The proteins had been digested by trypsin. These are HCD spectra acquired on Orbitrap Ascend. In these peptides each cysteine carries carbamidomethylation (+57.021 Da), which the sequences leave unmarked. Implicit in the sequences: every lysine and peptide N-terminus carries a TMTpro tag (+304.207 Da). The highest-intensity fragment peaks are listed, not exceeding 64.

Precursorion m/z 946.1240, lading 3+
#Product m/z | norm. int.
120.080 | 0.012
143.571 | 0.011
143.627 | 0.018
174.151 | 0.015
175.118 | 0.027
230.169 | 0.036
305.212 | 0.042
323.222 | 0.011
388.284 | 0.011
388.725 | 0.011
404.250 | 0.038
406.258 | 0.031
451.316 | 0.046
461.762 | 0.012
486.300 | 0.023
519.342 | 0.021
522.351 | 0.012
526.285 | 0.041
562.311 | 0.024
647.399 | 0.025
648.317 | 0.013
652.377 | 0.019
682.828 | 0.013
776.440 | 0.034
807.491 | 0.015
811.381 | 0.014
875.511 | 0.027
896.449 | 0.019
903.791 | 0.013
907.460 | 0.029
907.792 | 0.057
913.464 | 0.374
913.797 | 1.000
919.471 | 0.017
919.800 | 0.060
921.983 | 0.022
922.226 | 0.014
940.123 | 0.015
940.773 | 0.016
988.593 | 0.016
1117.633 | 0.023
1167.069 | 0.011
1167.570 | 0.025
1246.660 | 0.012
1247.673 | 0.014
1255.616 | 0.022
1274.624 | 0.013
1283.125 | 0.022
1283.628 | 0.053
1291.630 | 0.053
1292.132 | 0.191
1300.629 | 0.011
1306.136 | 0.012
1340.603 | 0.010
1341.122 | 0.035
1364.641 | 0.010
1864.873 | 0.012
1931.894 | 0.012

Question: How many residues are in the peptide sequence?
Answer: 18 residues in total.

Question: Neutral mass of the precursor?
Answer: In daltons, 2835.350, from (m/z − 1.00728) × 3.

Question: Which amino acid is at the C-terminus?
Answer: K, lysine.

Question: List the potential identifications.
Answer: TIQEVLEEQS(ph)EDEDREAK [0.99]

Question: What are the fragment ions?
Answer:
451.316	y1
522.351	y2
807.491	y4
404.250	y4^2
461.762	y5^2
526.285	y6^2
648.317	y8^2
406.258	b1
519.342	b2
647.399	b3
776.440	b4
875.511	b5
988.593	b6
1117.633	b7
1364.641	y9-H3PO4
682.828	y9-H3PO4^2
811.381	y11-H3PO4^2
1167.069	y17-H3PO4^2
1931.894	b14-H3PO4
913.464	parent-H3PO4^3
940.123	parent-H2O^3
305.212	whole tag
913.797	parent-H3PO4^3 13C
1167.570	y17-H3PO4^2 13C

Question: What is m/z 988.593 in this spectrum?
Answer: The signal at m/z 988.593 corresponds to b6, namely the first 6 residues (TIQEVL), charge 1+.

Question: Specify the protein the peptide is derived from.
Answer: DNA ligase 1 (LIG1, P18858, Homo sapiens), residues 132 to 149.